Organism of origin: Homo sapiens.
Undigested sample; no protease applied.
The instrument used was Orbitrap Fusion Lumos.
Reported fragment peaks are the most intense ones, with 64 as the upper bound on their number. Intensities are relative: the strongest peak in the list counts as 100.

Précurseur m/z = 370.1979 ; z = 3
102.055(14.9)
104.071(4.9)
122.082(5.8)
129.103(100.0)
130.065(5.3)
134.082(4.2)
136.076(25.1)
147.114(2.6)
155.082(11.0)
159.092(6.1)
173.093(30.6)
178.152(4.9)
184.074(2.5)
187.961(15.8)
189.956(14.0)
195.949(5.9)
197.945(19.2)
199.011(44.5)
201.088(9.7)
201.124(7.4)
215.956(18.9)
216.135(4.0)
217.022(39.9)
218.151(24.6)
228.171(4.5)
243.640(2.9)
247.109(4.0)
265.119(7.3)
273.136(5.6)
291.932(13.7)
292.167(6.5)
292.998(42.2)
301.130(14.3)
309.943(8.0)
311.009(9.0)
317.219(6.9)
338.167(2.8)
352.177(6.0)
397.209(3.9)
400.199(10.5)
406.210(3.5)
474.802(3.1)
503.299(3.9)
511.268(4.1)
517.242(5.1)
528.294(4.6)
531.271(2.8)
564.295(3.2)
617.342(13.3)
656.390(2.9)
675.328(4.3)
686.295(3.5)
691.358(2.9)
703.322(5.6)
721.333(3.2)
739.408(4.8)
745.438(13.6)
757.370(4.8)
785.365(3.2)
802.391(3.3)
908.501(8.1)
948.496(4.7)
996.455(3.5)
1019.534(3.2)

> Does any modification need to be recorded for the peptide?
No, there is none to report.

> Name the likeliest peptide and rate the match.
AEYKNWVKA
ID confidence: 99%

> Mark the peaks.
y2 at 218.151; y3 at 317.219; y4 at 503.299; y5 at 617.342; y6 at 745.438; y7 at 908.501; b2 at 201.088; b8 at 1019.534; y2-NH3 at 201.124; y4-NH3^2+ at 243.640; a2 at 173.093; internal-NWV at 400.199; internal-YKN at 406.210; internal-KNWV at 528.294; immonium E at 102.055; immonium Y at 136.076; immonium W at 159.092